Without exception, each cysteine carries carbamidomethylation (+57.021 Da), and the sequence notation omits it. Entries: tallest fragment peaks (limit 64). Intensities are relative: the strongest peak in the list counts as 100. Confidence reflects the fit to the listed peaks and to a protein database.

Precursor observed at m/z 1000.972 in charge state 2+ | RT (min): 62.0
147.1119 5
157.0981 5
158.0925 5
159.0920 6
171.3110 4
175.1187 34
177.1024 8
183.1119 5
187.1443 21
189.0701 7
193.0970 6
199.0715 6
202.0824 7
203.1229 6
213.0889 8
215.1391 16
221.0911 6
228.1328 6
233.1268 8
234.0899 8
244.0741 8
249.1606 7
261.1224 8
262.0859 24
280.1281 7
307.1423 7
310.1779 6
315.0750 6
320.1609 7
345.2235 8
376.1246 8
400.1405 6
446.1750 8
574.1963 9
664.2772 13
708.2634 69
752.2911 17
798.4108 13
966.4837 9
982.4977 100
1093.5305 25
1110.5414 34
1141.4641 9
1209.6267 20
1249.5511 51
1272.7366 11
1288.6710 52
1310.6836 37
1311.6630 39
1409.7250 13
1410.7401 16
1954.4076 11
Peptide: CTNSEVTVQPSPYLSYR
Probability: 99%
Modified residues: only the fixed ones; Explained intensity: 46%; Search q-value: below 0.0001; From protein: Translation initiation factor eIF2 assembly protein (CDC123, O75794); Protein positions: 289-305; Protein's organism: Homo sapiens; Observed mass: 1999.929 Da; Order not shown by the fragments: C1-T2, S4-E5, P10-S11, P12-Y16
Peaks accounted for: {"158.09": "y1-NH3", "175.12": "y1", "202.08": "int(NS)", "228.13": "int(VQ)", "233.13": "int(PY-CO)", "234.09": "a2", "244.07": "b2-H2O", "261.12": "int(PY)", "262.09": "b2", "376.12": "b3", "574.20": "b5-H2O", "798.41": "y6", "982.50": "y8", "1093.53": "y9-NH3", "1110.54": "y9", "1209.63": "y10", "1310.68": "y11", "1409.73": "y12", "1410.74": "y12 isotope"}

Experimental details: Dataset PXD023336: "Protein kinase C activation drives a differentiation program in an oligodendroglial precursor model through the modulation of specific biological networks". Species: Homo sapiens. Conditions of this sample: strain: MO3.13 oligodendroglial cell line; material: cells; treatment: untreated control; medium: DMEM high glucose with 10% FBS. Protein digestion was performed with trypsin. Data were collected with HCD fragmentation on Q Exactive.